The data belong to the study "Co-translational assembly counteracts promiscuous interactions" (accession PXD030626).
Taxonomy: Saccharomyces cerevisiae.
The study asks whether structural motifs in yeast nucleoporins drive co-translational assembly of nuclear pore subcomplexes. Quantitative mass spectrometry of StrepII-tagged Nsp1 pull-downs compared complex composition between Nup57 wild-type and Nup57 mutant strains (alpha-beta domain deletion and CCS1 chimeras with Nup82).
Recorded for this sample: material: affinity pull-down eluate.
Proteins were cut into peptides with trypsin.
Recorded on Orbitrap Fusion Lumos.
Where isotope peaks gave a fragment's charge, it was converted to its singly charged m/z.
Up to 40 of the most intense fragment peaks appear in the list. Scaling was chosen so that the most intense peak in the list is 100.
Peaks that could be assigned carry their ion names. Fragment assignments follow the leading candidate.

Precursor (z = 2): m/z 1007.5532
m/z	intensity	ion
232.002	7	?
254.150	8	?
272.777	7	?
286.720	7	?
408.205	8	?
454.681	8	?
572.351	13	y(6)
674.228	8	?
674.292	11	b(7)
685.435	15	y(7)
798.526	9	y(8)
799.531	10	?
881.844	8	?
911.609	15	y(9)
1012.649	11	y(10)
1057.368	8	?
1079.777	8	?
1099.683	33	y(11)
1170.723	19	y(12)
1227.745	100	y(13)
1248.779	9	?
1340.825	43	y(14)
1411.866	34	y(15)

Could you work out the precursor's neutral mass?
Neutral mass: 2013.092 Da; formula: (m/z − 1.00728) × 2.

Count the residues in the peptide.
21 amino acid residues.

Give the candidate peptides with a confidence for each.
DGGLEMALGASTLLLGAGVIR (confidence 99%)

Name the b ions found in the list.
b7.

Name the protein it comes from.
TMEM14 protein homolog YJR085C (YJR085C, P47131), residues 51 to 71.

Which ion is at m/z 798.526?
The peak at m/z 798.526 is y(8): the last 8 residues (LLGAGVIR), charge 1+.

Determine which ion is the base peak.
The annotation at m/z 1227.745 is y(13), which stands for the last 13 residues (GASTLLLGAGVIR), charge 1+.